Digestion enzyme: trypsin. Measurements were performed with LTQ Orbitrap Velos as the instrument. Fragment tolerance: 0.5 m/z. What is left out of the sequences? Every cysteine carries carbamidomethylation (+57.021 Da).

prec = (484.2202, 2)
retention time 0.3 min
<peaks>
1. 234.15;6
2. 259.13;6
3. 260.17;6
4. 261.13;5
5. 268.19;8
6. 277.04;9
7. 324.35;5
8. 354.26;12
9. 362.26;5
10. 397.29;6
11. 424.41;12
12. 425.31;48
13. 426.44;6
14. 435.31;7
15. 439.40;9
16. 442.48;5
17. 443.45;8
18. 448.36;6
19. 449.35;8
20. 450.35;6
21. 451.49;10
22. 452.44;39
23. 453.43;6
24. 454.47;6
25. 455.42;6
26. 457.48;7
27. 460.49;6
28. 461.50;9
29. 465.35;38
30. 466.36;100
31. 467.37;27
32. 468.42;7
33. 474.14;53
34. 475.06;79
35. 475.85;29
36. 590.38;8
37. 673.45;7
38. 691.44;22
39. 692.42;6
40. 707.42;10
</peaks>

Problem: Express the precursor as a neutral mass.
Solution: M = (m/z − 1.00728) × 2 = 966.426 Da.

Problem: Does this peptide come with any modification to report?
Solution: Yes: oxidation on M1.

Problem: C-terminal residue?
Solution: K, that is, lysine.

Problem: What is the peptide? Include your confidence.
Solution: M[+15.9949]ETDLQSK
Confidence: 99%

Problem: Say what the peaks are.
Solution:
691.44 → y6
277.04 → b2
590.38 → y5
673.45 → y6-18
692.42 → y6 iso1
234.15 → y2
259.13 → b2-18
362.26 → y3

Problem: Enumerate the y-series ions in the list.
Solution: y2, y3, y5 and y6.

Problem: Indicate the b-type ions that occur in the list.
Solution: b2.